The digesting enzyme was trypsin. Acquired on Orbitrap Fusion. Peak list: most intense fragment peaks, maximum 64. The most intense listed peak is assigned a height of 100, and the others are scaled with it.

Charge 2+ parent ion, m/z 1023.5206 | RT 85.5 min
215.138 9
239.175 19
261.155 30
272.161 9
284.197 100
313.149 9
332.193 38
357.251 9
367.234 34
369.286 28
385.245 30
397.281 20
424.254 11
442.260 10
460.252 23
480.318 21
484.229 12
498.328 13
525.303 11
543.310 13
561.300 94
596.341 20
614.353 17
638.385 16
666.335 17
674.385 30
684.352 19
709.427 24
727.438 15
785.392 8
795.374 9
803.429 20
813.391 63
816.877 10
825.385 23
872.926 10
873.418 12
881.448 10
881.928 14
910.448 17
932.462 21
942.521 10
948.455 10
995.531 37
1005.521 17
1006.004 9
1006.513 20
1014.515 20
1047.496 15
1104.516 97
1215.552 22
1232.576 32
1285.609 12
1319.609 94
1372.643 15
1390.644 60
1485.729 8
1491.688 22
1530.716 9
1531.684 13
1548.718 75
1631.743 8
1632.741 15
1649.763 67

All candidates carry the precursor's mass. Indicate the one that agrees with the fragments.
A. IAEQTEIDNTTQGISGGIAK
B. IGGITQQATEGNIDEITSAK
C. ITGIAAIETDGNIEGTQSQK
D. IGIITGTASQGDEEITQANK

IGIITGTASQGDEEITQANK, labeled D. Matched ions (b and y): 1 for A, 1 for B, 3 for C and 22 for D.

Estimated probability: 99%
Matched peaks: internal IT at 215.138, y2 at 261.155, internal ITG at 272.161, b3 at 284.197, y3 at 332.193, a4 at 369.286, internal GIIT at 385.245, b4 at 397.281, y4 at 460.252, b5-H2O at 480.318, b5 at 498.328, y5 at 561.300, b7-H2O at 638.385, y6 at 674.385, b8-H2O at 709.427, b8 at 727.438, y7 at 803.429, y16-NH3^2+ at 816.877, y16^2+ at 825.385, y17-H2O^2+ at 872.926, y17-NH3^2+ at 873.418, y17^2+ at 881.928, y8 at 932.462, b10 at 942.521, p-H2O^2+ at 1014.515, y9 at 1047.496, y10 at 1104.516, y11-NH3 at 1215.552, y11 at 1232.576, y12 at 1319.609, y13 at 1390.644, y14 at 1491.688, y15-H2O at 1530.716, y15-NH3 at 1531.684, y15 at 1548.718, y16-H2O at 1631.743, y16-NH3 at 1632.741, y16 at 1649.763